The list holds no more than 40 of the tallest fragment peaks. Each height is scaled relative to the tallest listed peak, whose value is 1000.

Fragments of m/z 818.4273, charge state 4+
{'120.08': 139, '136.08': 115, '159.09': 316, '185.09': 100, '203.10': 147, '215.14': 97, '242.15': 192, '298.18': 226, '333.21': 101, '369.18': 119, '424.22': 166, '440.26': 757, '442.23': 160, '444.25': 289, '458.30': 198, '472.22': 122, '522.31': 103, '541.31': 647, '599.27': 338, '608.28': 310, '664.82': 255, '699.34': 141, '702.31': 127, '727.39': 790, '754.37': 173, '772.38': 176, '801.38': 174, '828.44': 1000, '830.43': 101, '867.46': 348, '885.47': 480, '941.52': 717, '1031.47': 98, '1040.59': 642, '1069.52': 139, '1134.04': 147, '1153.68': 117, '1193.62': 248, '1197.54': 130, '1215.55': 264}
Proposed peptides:
* TTLQPGSSIPPYNTEVTETTIVITWTPAPR - probable, 90%
Modifications: none; Molecular formula: C147H232N36O48; Theoretical neutral mass: 3269.6820 Da; Precursor mass error: -0.6 ppm; Share of listed intensity explained: 73%; Backbone bonds with an ion: 11 of 29; Taxon: Homo sapiens; Termini: one end was not made by the enzyme
Ions assigned:
{'120.08': 139 unknown, '136.08': 115 immonium Y, '159.09': 316 immonium W, '185.09': 100 b(2)-H2O, '203.10': 147 b(2), '215.14': 97 int. TL, '242.15': 192 int. LQ, '298.18': 226 b(3)-H2O, '333.21': 101 unknown, '369.18': 119 unknown, '424.22': 166 unknown, '440.26': 757 y(4), '442.23': 160 int. PGSSI, '444.25': 289 b(4), '458.30': 198 unknown, '472.22': 122 int. PPYN, '522.31': 103 unknown, '541.31': 647 y(5), '599.27': 338 unknown, '608.28': 310 unknown, '664.82': 255 unknown, '699.34': 141 unknown, '702.31': 127 int. PPYNTE, '727.39': 790 y(6), '754.37': 173 b(8)-H2O, '772.38': 176 b(8), '801.38': 174 unknown, '828.44': 1000 y(7), '830.43': 101 unknown, '867.46': 348 b(9)-H2O, '885.47': 480 b(9), '941.52': 717 y(8), '1031.47': 98 unknown, '1040.59': 642 y(9), '1069.52': 139 unknown, '1134.04': 147 unknown, '1153.68': 117 y(10), '1193.62': 248 y(21)^2, '1197.54': 130 unknown, '1215.55': 264 unknown}

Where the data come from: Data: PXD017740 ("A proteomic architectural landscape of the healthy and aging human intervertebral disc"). The sample comes from Homo sapiens. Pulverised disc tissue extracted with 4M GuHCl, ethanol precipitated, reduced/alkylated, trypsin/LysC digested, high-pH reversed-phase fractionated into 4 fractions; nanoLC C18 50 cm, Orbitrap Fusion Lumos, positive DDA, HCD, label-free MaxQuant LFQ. The sample: material: intervertebral disc; extract: 4M guanidine hydrochloride extract, tryptic peptides; fraction: high pH reversed-phase fraction 2. Enzymatic digestion was performed using trypsin. The spectra come from Orbitrap Fusion Lumos, and fragmentation was by HCD.